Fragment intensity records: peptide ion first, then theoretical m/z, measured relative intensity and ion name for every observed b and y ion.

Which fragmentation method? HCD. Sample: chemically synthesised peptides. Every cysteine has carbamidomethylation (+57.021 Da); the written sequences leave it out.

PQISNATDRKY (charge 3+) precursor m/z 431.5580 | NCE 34
1067.5480|0.03 "y9"
954.4639|0.53 "y8"
867.4319|0.20 "y7"
753.3890|0.36 "y6"
682.3519|0.90 "y5"
611.3148|0.06 "b6"
598.3069|0.03 "y10++"
581.3042|0.67 "y4"
556.2964|0.02 "b10++"
540.2776|0.22 "b5"
534.2776|0.10 "y9++"
477.7356|0.23 "y8++"
466.2773|0.39 "y3"
434.2196|0.09 "y7++"
426.2347|0.20 "b4"
377.1981|0.14 "y6++"
341.6796|0.14 "y5++"
339.2027|0.32 "b3"
310.1761|0.09 "y2"
291.1557|0.04 "y4++"
233.6423|0.18 "y3++"
226.1186|1.00 "b2"
182.0812|0.19 "y1"

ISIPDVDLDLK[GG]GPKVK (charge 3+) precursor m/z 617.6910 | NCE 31
1325.7787|0.01 "y11"
1226.7103|0.04 "y10"
1111.6833|0.03 "y9"
998.5993|0.06 "y8"
883.5724|0.05 "y7"
869.4909|0.07 "y15++"
825.9749|0.08 "y14++"
769.4329|1.00 "y13++"
720.9065|0.07 "y12++"
663.3930|0.08 "y11++"
613.8588|0.02 "y10++"
556.3453|0.01 "y9++"
528.3504|0.08 "y5"
471.3289|0.02 "y4"
442.2898|0.01 "y7++"
246.1812|0.01 "y2"
201.1234|0.16 "b2"
147.1128|0.02 "y1"

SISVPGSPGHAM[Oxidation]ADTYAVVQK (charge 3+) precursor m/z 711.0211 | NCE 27
965.9700|0.11 "y19++"
923.4833|0.02 "y8"
922.4540|0.02 "y18++"
872.9198|1.00 "y17++"
824.3934|0.04 "y16++"
795.8827|0.02 "y15++"
752.3666|0.09 "y14++"
387.2238|0.02 "b4"
374.2398|0.04 "y3"
288.1554|0.11 "b3"
275.1714|0.03 "y2"
201.1234|0.16 "b2"
147.1128|0.01 "y1"

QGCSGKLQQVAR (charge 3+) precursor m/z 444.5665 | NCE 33
986.5742|0.11 "y9"
899.5421|0.05 "y8"
842.5207|0.04 "y7"
731.3505|0.03 "b7"
714.4257|0.94 "y6"
601.3416|1.00 "y5"
573.8060|0.20 "y10++"
493.7907|0.61 "y9++"
473.2831|0.93 "y4"
450.2747|0.45 "y8++"
421.7640|0.24 "y7++"
345.2245|0.56 "y3"
246.1561|0.49 "y2"
186.0873|0.25 "b2"
175.1190|0.42 "y1"

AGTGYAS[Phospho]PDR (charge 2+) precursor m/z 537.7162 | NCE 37
845.3189|0.28 "y7"
788.2975|0.14 "y6"
625.2341|0.29 "y5"
554.1970|0.19 "y4"
394.6524|0.10 "y6++"
387.1987|1.00 "y3"
290.1459|0.05 "y2"
287.1350|0.04 "b4"
230.1135|0.14 "b3"
175.1190|0.69 "y1"
129.0659|0.16 "b2"

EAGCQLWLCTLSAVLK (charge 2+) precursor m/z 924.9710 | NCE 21
1702.8291|0.02 "b15"
1589.7451|0.04 "b14"
1490.6766|0.02 "b13"
1431.8029|0.10 "y12"
1419.6395|0.02 "b12"
1332.6075|0.04 "b11"
1303.7443|0.29 "y11"
1219.5234|0.02 "b10"
1190.6602|1.00 "y10"
1118.4757|0.04 "b9"
1004.5809|0.92 "y9"
958.4451|0.20 "b8"
891.4968|0.73 "y8"
860.4496|0.04 "y15++"
845.3610|0.32 "b7"
824.9311|0.15 "y14++"
796.4203|0.08 "y13++"
731.4662|0.19 "y7"
659.2817|0.49 "b6"
630.4185|0.10 "y6"
546.1977|0.17 "b5"
517.3344|0.28 "y5"
430.3024|0.14 "y4"
418.1391|0.10 "b4"
359.2653|0.17 "y3"
260.1969|0.33 "y2"
201.0870|0.02 "b2"
147.1128|0.13 "y1"

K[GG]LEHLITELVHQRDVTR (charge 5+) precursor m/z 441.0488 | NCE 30
1078.5891|0.01 "b8"
848.4988|0.01 "b6"
790.4493|0.08 "y13++"
735.4148|0.04 "b5"
733.9073|0.25 "y12++"
677.3653|1.00 "y11++"
653.6972|0.04 "y16+++"
626.8415|0.34 "y10++"
616.0025|0.04 "y15+++"
572.9883|0.12 "y14+++"
562.3202|0.36 "y9++"
539.7982|0.02 "b8++"
527.3020|0.03 "y13+++"
505.7781|0.38 "y8++"
490.2620|0.05 "y4"
489.6073|0.11 "y12+++"
485.2718|0.02 "b3"
456.2439|0.72 "y7++"
451.9126|0.18 "y11+++"
424.7531|0.01 "b6++"
387.7145|0.17 "y6++"
375.2350|0.09 "y3"
337.5212|0.04 "y8+++"
323.6852|0.02 "y5++"
304.4984|0.17 "y7+++"
276.1666|0.02 "y2"
175.1190|0.06 "y1"